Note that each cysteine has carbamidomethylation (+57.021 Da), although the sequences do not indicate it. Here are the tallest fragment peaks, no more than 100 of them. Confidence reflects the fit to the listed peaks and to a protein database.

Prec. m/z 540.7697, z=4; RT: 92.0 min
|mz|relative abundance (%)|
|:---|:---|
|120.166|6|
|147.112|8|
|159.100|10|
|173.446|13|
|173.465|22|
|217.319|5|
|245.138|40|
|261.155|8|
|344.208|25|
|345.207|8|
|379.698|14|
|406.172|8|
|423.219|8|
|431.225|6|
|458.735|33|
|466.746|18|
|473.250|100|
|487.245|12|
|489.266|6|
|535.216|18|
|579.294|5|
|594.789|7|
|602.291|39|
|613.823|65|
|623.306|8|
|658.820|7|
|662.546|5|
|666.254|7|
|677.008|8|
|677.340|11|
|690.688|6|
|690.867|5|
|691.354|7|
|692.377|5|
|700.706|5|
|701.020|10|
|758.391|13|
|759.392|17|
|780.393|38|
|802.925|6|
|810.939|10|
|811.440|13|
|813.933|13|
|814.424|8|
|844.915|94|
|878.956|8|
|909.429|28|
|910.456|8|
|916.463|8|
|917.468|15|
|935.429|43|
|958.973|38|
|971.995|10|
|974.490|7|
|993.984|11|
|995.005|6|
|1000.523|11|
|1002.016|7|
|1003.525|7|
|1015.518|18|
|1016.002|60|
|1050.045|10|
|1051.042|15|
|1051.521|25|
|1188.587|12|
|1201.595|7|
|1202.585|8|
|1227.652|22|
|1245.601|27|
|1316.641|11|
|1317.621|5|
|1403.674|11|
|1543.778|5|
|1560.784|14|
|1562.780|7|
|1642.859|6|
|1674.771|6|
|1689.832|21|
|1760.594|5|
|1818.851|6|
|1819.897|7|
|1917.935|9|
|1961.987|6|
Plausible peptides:
1. DSWEMLGVRPGASREEVNK | 99%
Modifications: none
Monoisotopic mass: 2159.0430 Da
Share of listed intensity explained: 66%
Bonds covered: 14 of 18
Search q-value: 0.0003
Order taken from the database: S2-W3, L6-V8, R9-P10
Peak labels:
* 147.11 = y1 +K
* 261.16 = y2 +N
* 489.27 = y4 +EV
* 245.14 = z2 +NK
* 344.21 = z3 +V
* 473.25 = z4 +E
* 602.29 = z5 +E
* 758.39 = z6 +R
* 379.70 = z6 2+
* 423.22 = z7 2+ +S
* 916.46 = z8 +A
* 458.74 = z8 2+
* 487.25 = z9 2+ +G
* 613.82 = z11 2+ +RP
* 813.93 = z15 2+
* 677.01 = z18 3+ +SWE
* 406.17 = c3 +DSW
* 535.22 = c4 +E
* 666.25 = c5 +M
* 935.43 = c8 +LGV
* 1188.59 = c10 +RP
* 594.79 = c10 2+
* 1245.60 = c11 +G
* 623.31 = c11 2+
* 1316.64 = c12 +A
* 658.82 = c12 2+
* 1403.67 = c13 +S
* 780.39 = c14 2+ +R
* 844.92 = c15 2+ +E
* 909.43 = c16 2+ +E
* 958.97 = c17 2+ +V
* 1016.00 = c18 2+ +N
* 917.47 = z8+H
* 974.49 = z9+H
* 1227.65 = z11+H
* 677.34 = z18 3+ isotope

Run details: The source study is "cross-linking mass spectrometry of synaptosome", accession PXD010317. The sample material stems from Mus musculus. Conditions of this sample: run type: fraction series; strain: C57BL/6; material: cerebellum; extract: synaptosome fraction; treatment: DSSO cross-linking; fraction: SCX fraction 18. Digest: trypsin. For these measurements the instrument was LTQ Orbitrap Elite and fragmentation was done by ETD.